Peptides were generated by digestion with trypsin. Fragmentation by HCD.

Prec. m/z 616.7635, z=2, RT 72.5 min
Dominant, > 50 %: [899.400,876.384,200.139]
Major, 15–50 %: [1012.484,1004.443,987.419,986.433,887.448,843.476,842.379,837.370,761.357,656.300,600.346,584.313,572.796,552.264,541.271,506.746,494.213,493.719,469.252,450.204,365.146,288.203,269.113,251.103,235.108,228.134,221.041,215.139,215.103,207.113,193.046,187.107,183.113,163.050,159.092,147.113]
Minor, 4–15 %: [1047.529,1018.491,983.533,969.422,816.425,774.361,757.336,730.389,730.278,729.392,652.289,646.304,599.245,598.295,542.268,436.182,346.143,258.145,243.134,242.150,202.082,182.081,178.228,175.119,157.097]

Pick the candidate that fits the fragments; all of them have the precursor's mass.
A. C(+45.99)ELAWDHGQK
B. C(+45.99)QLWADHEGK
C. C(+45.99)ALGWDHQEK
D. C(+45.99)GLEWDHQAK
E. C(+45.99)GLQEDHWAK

It's C: C(+45.99)ALGWDHQEK.

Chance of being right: 0.99
Fragment ions:
ion	m/z
y1	147.113
y4	541.271
y5	656.300
y6	842.379
y7	899.400
y7²⁺	450.204
y8	1012.484
y8²⁺	506.746
y9²⁺	542.268
b2	221.041
y2-H2O	258.145
a2	193.046
internal ALG	242.150
imm. W	159.092